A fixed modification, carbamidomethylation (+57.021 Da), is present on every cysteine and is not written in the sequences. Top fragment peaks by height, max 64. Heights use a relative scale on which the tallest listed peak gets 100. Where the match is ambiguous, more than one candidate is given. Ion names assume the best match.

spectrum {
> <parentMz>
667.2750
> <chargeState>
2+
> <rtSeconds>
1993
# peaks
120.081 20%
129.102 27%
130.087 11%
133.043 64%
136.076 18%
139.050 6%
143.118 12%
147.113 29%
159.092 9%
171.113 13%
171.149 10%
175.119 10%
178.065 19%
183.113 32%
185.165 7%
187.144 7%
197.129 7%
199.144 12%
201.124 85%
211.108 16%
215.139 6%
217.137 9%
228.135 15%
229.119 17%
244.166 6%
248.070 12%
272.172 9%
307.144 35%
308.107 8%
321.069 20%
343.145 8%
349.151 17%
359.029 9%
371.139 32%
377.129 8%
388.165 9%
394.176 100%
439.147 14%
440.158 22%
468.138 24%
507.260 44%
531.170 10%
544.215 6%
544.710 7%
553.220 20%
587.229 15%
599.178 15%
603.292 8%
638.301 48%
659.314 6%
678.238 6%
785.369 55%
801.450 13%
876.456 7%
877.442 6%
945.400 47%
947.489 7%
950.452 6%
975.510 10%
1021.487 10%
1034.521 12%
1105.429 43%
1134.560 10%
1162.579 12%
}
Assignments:
120.081	imm F
129.102	y1-H2O
130.087	y1-NH3
133.043	imm C(cam)
147.113	y1
201.124	a2
211.108	b2-H2O
229.119	b2
248.070	int. SC
307.144	y2
308.107	int. CF
321.069	int. CC
371.139	b3-H2O
394.176	y3
439.147	int. CFM
468.138	int. CCF
507.260	y4
531.170	b4-H2O
544.215	y8-H2O²⁺
544.710	y8-NH3²⁺
553.220	y8²⁺
599.178	int. CCFM
638.301	y5
678.238	b5-H2O
785.369	y6
945.400	y7
1105.429	y8
Proposed sequence: EVCCFMISCK
Match probability: 99%
Not ruled out: none found
Mods: only the fixed ones; Molecular formula: C54H88N14O17S4; Precursor error: +1.5 ppm; Intensity explained: 67%; Backbone bonds with an ion: 8 of 9; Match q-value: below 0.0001; Measured neutral mass: 1332.535 Da; Order not fixed by the main ion series: E1-V2

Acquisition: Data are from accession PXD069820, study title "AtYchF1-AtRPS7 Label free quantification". Species sampled: Arabidopsis thaliana. Conditions of this sample: material: whole seedlings; time: 11 days old. The peptides come from proteins digested with trypsin. Instrument: Orbitrap Fusion Lumos; fragmentation: HCD.